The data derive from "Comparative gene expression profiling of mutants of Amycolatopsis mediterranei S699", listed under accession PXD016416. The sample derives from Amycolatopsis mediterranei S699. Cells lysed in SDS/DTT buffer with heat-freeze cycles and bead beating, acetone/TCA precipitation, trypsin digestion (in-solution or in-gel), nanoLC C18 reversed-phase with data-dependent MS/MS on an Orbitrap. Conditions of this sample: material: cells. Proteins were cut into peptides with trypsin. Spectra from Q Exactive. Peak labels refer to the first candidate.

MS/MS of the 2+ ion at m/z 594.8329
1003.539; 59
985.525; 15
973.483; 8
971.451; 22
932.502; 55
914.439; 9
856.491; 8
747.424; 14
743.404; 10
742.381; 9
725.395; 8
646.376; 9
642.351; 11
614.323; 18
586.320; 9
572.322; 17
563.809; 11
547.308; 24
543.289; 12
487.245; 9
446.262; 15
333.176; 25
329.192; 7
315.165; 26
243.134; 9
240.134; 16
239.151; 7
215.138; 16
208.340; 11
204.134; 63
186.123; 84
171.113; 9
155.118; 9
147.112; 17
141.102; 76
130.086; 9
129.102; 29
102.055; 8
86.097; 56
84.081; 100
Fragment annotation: [(147.112, "y1 +K"), (204.134, "y2 +G"), (333.176, "y3 +E"), (446.262, "y4 +I"), (547.308, "y5 +T"), (646.376, "y6 +V"), (747.424, "y7 +T"), (932.502, "y9 +GQ"), (1003.539, "y10 +A"), (186.123, "b1 +[Carbamidomethyl]-K"), (543.289, "b5"), (642.351, "b6 +V"), (743.404, "b7 +T"), (856.491, "b8 +I"), (985.525, "b9 +E"), (129.102, "y1-H2O"), (130.086, "y1-NH3"), (315.165, "y3-H2O"), (239.151, "b2-H2O"), (240.134, "b2-NH3"), (725.395, "b7-H2O"), (586.320, "p-NH3²⁺"), (215.138, "internal TI"), (243.134, "internal IE"), (84.081, "Imm-K-NH3"), (86.097, "Imm-L/I"), (102.055, "Imm-E")]
Match: [Carbamidomethyl]-KAGQTVTIEGK (80%); else K[Carbamidomethyl]AGQTVTIEGK (10%)
Organism: Amycolatopsis mediterranei; Observed mass: 1187.651 Da